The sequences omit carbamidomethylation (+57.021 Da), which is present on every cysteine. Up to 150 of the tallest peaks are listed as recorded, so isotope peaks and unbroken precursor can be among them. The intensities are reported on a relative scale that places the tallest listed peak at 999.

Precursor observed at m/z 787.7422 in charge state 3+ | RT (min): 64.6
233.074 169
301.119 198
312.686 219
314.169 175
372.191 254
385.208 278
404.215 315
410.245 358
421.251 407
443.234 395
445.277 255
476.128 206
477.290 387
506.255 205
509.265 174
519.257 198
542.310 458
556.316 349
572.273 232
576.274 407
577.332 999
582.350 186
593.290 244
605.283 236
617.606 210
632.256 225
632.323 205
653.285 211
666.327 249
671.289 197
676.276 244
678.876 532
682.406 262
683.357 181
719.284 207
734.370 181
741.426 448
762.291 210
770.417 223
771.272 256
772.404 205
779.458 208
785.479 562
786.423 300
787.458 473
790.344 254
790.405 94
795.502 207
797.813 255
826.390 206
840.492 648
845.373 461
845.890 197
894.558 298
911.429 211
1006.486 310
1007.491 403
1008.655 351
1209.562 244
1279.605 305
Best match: RSDVVALVIEAMACITEQDLK
Estimated confidence: 90%
Next best: n/a
Elemental formula: C100H173N27O34S2
Theoretical neutral mass: 2360.2080 Da
Share of listed intensity explained: 19%
Cleavages seen: 7 of 20
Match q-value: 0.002
Order not shown by the fragments: R1-L7, M12-A13, C14-T16, E17-K21
Peak annotations: y5 632.323, y8 1006.486, y11 1279.605, b7 741.426, b8 840.492, b9^2 477.290, b11^2 577.332

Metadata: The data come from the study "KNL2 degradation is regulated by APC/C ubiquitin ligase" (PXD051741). Origin (species): Arabidopsis thaliana. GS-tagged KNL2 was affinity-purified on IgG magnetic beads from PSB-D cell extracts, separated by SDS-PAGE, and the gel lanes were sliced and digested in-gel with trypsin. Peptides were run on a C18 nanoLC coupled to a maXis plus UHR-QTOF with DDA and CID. Sample conditions: extract: IgG bead affinity purification, in-gel tryptic digest. The digest was prepared with trypsin. MS instrument: maXis.